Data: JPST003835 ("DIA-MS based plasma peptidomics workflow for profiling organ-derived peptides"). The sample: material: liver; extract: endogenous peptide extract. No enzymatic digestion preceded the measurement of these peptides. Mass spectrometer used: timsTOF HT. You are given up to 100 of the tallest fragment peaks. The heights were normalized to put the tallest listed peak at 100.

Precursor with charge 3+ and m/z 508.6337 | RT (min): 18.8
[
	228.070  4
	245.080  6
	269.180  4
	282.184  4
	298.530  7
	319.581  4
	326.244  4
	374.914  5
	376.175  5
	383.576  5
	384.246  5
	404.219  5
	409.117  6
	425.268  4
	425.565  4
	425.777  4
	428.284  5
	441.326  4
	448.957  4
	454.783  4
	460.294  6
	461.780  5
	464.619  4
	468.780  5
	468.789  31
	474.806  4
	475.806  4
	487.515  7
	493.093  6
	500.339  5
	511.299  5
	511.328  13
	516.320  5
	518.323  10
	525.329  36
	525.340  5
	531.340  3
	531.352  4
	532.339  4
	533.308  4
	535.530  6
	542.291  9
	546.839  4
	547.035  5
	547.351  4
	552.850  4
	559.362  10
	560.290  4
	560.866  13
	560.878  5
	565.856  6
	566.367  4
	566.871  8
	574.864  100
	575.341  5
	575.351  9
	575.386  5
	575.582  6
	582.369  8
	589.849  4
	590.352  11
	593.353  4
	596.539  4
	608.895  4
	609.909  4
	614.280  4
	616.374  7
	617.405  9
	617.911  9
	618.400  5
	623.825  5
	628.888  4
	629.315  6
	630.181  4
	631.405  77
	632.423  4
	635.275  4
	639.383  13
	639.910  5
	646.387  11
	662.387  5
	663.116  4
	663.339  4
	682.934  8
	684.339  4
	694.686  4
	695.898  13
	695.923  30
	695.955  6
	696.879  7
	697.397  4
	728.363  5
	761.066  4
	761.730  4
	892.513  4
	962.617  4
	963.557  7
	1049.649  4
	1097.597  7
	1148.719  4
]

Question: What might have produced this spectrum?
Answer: LSVKAKTAHIVLED 99%

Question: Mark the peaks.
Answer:
245.080 y2-H2O
282.184 b3-H2O
326.244 int(IVL)
376.175 y3
428.284 b4
468.789 b9++
516.320 b10-H2O++
525.329 b10++
565.856 b11-H2O++
574.864 b11++
631.405 b12++
662.387 y12++
695.923 b13++
697.397 y13-NH3++
1049.649 b10
1148.719 b11

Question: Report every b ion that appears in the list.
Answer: b4, b9, b10, b11, b12 and b13.

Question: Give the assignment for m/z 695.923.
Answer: mz=695.923; ion=b13++; description=the first 13 residues (LSVKAKTAHIVLE), charge 2+

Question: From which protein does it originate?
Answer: Carbamoyl-phosphate synthase [ammonia], mitochondrial (Cps1, Q8C196), residues 39 to 52.

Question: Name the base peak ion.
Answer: The peak at m/z 574.864 is the ion b11++, which here means the first 11 residues (LSVKAKTAHIV), charge 2+.